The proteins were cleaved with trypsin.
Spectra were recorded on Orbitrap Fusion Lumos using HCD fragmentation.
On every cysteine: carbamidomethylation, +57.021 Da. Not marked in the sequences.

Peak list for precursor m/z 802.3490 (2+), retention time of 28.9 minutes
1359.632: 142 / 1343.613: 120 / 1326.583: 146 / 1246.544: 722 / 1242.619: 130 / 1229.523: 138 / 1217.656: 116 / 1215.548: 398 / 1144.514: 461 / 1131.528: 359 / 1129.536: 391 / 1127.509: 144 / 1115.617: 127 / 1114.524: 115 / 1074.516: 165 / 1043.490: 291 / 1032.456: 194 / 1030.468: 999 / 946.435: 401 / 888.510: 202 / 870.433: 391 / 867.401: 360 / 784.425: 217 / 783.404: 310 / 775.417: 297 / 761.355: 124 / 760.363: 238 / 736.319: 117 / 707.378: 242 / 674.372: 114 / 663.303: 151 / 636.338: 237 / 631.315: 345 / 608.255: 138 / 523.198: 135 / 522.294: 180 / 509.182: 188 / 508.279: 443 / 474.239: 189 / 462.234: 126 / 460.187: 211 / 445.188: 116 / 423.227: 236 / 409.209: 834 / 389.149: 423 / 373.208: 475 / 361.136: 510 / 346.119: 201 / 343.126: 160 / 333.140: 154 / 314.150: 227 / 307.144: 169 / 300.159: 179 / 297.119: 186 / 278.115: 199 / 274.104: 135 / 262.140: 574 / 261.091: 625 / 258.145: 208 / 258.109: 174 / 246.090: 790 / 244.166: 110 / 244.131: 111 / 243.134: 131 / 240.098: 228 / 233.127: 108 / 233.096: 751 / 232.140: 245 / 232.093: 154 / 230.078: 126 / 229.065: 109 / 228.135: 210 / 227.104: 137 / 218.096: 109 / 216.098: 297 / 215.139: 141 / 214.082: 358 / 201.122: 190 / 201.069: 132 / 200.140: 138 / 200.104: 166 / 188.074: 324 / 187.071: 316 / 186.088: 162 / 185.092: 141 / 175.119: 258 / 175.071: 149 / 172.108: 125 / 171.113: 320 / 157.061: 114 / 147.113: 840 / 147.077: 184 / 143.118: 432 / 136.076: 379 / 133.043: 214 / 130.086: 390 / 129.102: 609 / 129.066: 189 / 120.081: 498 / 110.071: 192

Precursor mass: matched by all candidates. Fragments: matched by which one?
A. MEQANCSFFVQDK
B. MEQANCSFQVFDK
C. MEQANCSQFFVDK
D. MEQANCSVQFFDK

Option B, MEQANCSFQVFDK. b and y ions matched to peaks: 12 for A, 14 for B, 12 for C and 12 for D.

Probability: 0.99
Peak assignments: F immonium at 120.08; y1-H2O at 129.10; y1-NH3 at 130.09; C(cam) immonium at 133.04; y1 at 147.11; a2 at 233.10; y2-H2O at 244.13; b2 at 261.09; y2 at 262.14; int. ANC at 346.12; b3 at 389.15; y3 at 409.21; b4 at 460.19; int. SFQV at 462.23; y4 at 508.28; int. NCSF at 509.18; int. CSFQ at 523.20; y5 at 636.34; y11-H2O²⁺ at 663.30; y6 at 783.40; y7 at 870.43; y8 at 1030.47; y9 at 1144.51; y10 at 1215.55; y11-NH3 at 1326.58; y11 at 1343.61
Probable co-eluting peptide: SSGEIVYCGQVFEK, 2+, precursor 801.88. Ions: b2 at 175.07; b3 at 232.09; b4 at 361.14; y3 at 423.23; y4 at 522.29; y6 at 707.38; y7 at 867.40; y9 at 1129.54; y10 at 1242.62